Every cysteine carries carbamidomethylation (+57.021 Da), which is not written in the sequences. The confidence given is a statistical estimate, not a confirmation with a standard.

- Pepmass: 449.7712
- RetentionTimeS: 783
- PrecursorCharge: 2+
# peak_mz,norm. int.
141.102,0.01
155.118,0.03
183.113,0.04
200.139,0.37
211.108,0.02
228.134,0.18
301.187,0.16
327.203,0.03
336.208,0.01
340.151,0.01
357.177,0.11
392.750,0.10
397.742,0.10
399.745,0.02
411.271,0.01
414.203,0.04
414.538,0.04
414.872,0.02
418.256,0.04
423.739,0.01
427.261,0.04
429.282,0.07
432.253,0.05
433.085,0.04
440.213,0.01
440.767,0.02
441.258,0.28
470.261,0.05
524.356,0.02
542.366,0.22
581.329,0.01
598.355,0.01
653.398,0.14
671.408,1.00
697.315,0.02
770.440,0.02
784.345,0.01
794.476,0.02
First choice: NIELKPGK
Estimated probability: 0.99
Elemental formula: C40H71N11O12 | Calculated monoisotopic mass: 897.5284 Da | Bonds covered: 5 of 7 | Protein: Large ribosomal subunit protein uL2 (rplB, P60431) | Protein's organism: Staphylococcus aureus | Neutral mass: 897.528 Da | Peptide ends: one end was not made by the enzyme | Residues the ladder does not order: P6-K8
Fragment assignments:
ion	m/z
a2	200.139
b2-NH3	211.108
b2	228.134
y3	301.187
y6-H2O(2+)	327.203
y6(2+)	336.208
b3-NH3	340.151
b3	357.177
y7(2+)	392.750
y4-H2O	411.271
y4	429.282
precursor-H2O(2+)	440.767
precursor-NH3(2+)	441.258
b4	470.261
y5	542.366
b5-NH3	581.329
b5	598.355
y6-H2O	653.398
y6	671.408

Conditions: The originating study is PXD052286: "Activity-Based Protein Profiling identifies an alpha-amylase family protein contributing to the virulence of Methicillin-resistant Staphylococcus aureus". organism=Staphylococcus aureus. Experimental condition: strain: USA300 JE2; material: cells; medium: tryptic soy agar with 100 mM MgCl2; time: 24 h growth; extract: streptavidin enrichment of probe-labelled proteins. Proteolysis: trypsin. Spectra from LTQ Orbitrap, fragmentation method CID.